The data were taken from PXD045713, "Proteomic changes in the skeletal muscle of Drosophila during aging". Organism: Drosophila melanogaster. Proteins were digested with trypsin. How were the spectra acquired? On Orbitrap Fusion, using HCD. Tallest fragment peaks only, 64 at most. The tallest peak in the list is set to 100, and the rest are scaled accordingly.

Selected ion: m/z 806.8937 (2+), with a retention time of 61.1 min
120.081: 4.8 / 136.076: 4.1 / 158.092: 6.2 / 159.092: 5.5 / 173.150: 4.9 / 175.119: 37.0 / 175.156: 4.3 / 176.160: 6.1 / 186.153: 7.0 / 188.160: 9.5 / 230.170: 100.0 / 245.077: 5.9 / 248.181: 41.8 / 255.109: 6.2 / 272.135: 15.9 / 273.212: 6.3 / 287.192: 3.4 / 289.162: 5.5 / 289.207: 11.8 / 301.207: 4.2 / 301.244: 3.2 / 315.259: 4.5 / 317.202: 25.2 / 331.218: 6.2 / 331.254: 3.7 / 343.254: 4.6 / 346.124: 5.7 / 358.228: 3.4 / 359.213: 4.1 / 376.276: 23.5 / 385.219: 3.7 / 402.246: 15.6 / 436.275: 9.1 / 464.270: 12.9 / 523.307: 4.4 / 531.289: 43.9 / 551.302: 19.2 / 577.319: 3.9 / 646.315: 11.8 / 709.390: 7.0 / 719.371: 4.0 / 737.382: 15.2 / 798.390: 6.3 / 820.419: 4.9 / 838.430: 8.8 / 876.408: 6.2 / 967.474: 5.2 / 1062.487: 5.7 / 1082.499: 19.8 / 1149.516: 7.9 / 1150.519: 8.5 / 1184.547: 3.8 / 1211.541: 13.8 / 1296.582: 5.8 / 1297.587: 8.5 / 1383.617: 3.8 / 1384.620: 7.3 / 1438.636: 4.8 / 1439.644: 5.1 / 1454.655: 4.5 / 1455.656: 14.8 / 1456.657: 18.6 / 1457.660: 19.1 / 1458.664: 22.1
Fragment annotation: 175.119 (y1 +R); 289.162 (y2 +N); 402.246 (y3 +I); 531.289 (y4 +E); 646.315 (y5 +D); 876.408 (y7 +TE); 1062.487 (y8 +W); 1149.516 (y9 +S); 1296.582 (y10 +F); 317.202 (b1 +[TMT6plex]-S); 464.270 (b2 +F); 551.302 (b3 +S); 737.382 (b4 +W); 838.430 (b5 +T); 967.474 (b6 +E); 1082.499 (b7 +D); 1211.541 (b8 +E); 158.092 (y1-NH3); 272.135 (y2-NH3); 385.219 (y3-NH3); 719.371 (b4-H2O); 820.419 (b5-H2O); 289.207 (a1); 436.275 (a2); 523.307 (a3); 709.390 (a4); 245.077 (internal-ED); 346.124 (internal-TED); 120.081 (imm. F); 159.092 (imm. W); 230.170 (tag ion); 1150.519 (y9+i); 1297.587 (y10+i)
Possible identities:
1. [TMT6plex]-SFSWTEDEINR (high, 99%)
Mods: a TMT 6/10/11-plex tag on the N-terminus
Molecular formula: C68[13C]4H106N17[15N]O24
Matched intensity: 64%
Bond coverage: 10 of 10
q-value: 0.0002
Source protein: Hyperkinetic, isoform M (Hk, M9PHI0)
Taxon: Drosophila melanogaster
Neutral mass: 1611.773 Da
Stretches of unproven order: none